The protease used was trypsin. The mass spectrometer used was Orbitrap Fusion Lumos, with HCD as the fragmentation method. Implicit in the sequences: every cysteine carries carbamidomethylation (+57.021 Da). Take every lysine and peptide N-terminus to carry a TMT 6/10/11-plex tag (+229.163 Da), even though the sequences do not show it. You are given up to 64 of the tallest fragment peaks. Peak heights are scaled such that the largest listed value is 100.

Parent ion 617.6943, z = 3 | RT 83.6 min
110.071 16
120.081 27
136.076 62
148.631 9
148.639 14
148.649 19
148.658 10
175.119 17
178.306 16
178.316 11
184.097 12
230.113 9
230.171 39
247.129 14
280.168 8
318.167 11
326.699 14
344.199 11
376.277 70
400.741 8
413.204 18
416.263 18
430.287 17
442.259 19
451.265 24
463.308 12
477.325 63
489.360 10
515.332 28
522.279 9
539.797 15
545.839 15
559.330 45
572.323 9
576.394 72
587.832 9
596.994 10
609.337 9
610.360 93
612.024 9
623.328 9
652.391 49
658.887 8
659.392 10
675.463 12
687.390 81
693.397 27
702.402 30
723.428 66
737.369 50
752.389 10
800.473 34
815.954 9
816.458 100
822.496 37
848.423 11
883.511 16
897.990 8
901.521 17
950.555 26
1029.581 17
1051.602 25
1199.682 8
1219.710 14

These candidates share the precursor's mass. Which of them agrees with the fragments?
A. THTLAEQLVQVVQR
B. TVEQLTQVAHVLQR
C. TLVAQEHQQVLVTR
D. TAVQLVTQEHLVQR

B

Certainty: 99%
Fragment assignments: 175.119 y1; 416.263 y3; 515.332 y4; 652.391 y5; 326.699 y5²⁺; 723.428 y6; 822.496 y7; 950.555 y8; 1051.602 y9; 430.287 b2; 559.330 b3; 687.390 b4; 800.473 b5; 901.521 b6; 1029.581 b7; 1199.682 b9; 883.511 b6-H2O; 659.392 a4; 612.024 precursor-NH3³⁺; 110.071 imm H; 230.171 whole tag